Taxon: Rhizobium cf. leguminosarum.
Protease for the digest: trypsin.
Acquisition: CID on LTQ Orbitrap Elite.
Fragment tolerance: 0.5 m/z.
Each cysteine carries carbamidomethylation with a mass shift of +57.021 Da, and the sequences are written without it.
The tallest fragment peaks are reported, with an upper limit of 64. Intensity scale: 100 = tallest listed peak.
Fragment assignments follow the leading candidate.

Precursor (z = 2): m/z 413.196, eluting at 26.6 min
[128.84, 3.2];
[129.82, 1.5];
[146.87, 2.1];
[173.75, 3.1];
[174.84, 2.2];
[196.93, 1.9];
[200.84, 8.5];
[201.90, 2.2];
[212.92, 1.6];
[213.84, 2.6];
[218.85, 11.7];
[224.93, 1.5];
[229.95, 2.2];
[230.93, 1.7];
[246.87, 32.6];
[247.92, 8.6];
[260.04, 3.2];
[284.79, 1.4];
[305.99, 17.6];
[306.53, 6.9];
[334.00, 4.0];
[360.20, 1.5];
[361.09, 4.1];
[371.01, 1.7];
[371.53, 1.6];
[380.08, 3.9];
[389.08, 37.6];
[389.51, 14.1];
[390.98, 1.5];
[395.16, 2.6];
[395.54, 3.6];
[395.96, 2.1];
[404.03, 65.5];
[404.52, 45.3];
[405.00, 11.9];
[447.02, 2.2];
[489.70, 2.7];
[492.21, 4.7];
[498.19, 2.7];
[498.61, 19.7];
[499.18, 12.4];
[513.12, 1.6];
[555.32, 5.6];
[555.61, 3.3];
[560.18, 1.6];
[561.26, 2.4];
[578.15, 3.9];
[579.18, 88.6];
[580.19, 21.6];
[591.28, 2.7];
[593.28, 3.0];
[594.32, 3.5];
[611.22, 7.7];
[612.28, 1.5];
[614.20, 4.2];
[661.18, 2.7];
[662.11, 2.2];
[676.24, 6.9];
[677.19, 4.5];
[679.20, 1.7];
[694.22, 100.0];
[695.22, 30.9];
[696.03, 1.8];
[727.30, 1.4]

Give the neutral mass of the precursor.
First m/z − 1.00728, then × 2: 824.377 Da.

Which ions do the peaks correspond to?
146.87 -> y1 +K | 361.09 -> y3 +LT | 492.21 -> y4 +M | 579.18 -> y5 +S | 694.22 -> y6 +D | 246.87 -> b2 +MD | 334.00 -> b3 +S | 578.15 -> b5 +ML | 679.20 -> b6 +T | 561.26 -> y5-H2O | 676.24 -> y6-H2O | 447.02 -> b4-H2O | 661.18 -> b6-H2O | 218.85 -> a2 | 305.99 -> a3 | 404.03 -> precursor-H2O++ | 580.19 -> y5 isotope | 695.22 -> y6 isotope

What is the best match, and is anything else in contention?
MDSMLTK [99%]

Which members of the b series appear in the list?
b2, b3, b5 and b6.

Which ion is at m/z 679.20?
The peak at m/z 679.20 comes from b6, that is, the first 6 residues (MDSMLT), charge 1+.

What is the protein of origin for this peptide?
Protein translocase subunit SecA (secA, B5ZRT0, Rhizobium leguminosarum), residues 599 to 605; number of other genes with the same peptide: 1.